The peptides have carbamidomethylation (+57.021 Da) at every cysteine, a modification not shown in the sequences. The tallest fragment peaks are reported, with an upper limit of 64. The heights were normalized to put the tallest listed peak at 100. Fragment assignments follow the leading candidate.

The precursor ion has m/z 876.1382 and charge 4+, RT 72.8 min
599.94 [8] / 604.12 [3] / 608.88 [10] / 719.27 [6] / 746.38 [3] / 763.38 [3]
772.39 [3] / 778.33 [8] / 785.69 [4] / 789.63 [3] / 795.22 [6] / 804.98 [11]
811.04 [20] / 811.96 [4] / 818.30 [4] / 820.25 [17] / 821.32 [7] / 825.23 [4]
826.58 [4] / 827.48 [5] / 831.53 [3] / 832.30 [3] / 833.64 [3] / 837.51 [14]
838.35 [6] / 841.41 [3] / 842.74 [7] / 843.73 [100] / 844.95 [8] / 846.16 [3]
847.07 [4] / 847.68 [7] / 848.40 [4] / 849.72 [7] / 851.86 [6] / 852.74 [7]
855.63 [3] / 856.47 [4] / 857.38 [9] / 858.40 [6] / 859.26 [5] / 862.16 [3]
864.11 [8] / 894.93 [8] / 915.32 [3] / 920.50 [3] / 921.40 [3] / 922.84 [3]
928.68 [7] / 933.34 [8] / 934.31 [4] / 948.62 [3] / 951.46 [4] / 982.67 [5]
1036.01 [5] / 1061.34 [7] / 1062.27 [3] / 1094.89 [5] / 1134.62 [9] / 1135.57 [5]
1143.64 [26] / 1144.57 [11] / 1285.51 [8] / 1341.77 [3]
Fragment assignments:
- 1143.64: b21++
- 820.25: y7+
- 608.88: y10++
- 1134.62: b21-H2O++
- 1285.51: b23++
- 933.34: y8+
- 821.32: y7+ M+1
- 719.27: y6+
- 934.31: y8+ M+1
- 951.46: b9+
- 915.32: y8-H2O+
- 604.12: y5+
Proposed peptide: GKETPEPLVEEGPQS[Phospho]PEGESQPWLTDDADQR - 0.75 / GKETPEPLVEEGPQSPEGES[Phospho]QPWLTDDADQR - 0.15
Taxon: Mus musculus
Measured neutral mass: 3500.524 Da

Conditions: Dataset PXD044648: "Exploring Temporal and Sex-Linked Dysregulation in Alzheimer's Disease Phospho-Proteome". The sample was taken from Mus musculus. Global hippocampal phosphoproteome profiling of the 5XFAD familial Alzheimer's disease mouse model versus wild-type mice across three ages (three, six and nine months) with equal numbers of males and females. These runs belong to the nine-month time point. Sample details: material: hippocampus; time: 9 months of age; extract: TiO2-enriched phosphopeptides. The digest was prepared with trypsin. MS/MS on LTQ Orbitrap Elite, fragmentation by CID. Low-resolution MS/MS; allow 0.5 m/z on fragment masses.